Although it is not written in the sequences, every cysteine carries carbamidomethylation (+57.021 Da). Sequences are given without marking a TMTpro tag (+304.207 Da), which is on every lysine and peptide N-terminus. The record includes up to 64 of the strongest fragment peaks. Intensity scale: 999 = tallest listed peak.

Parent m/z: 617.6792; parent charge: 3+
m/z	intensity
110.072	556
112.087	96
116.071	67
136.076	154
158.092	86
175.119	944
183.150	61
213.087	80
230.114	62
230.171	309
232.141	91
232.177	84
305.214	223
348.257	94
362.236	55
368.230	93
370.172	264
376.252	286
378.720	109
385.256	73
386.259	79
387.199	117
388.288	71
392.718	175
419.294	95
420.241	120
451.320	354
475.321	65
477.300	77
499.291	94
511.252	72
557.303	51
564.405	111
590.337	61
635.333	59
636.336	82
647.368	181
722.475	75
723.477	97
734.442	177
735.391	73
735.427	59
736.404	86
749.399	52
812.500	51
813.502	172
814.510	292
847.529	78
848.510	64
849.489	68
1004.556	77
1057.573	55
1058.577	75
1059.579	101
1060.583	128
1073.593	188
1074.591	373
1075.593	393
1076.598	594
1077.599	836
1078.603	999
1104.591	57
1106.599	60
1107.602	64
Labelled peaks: 451.320 [y1] | 564.405 [y2] | 362.236 [b1] | 475.321 [b2] | 647.368 [b4] | 392.718 [b5++] | 736.404 [y10-H2O++] | 110.072 [imm H] | 305.214 [cleaved tag]
Possible peptides:
* GLDGHVM[+15.9949]EQLK | 90%
PTMs: oxidation on M7 | Theoretical neutral mass: 1850.0217 Da | Intensity explained: 16% | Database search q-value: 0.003 | Neutral mass: 1850.016 Da

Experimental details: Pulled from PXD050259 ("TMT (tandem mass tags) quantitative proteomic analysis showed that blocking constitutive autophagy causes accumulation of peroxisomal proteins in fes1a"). The sample was sourced from Arabidopsis thaliana. The sample: material: seedlings; medium: MS solid medium. The sample was digested using trypsin. Acquired on Q Exactive HF with HCD.